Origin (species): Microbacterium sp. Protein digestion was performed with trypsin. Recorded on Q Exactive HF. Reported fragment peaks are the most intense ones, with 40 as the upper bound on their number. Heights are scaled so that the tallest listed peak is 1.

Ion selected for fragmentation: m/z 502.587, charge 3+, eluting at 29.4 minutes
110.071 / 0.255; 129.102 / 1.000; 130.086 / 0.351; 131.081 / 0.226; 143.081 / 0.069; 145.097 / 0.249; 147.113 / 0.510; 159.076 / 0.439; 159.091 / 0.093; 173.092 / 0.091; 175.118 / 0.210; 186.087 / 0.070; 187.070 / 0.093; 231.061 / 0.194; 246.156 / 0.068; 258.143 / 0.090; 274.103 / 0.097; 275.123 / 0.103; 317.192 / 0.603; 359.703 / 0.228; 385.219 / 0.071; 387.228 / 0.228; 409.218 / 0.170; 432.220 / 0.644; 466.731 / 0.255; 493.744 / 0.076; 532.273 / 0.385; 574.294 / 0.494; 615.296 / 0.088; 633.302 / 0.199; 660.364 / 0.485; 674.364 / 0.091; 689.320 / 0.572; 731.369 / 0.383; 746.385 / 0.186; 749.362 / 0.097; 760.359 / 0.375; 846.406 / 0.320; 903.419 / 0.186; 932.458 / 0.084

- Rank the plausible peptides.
  ATVHHSLADAADAAR (prob. 0.99)

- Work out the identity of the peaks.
  y1	175.118
y2	246.156
y3	317.192
y4	432.220
y6	574.294
y7	689.320
y8	760.359
b2	173.092
b4	409.218
b9	932.458
b9++	466.731
b6-H2O	615.296
a2	145.097
internal-AA	143.081
internal-AD-CO	159.076
internal-AD	187.070
internal-HH	275.123
immonium H	110.071

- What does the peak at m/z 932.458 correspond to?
  Identity of m/z 932.458: b9 - the first 9 residues (ATVHHSLAD), charge 1+.

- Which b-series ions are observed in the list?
  b2, b4 and b9.

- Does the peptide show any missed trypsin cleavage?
  None were missed.

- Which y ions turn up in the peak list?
  y1, y2, y3, y4, y6, y7 and y8.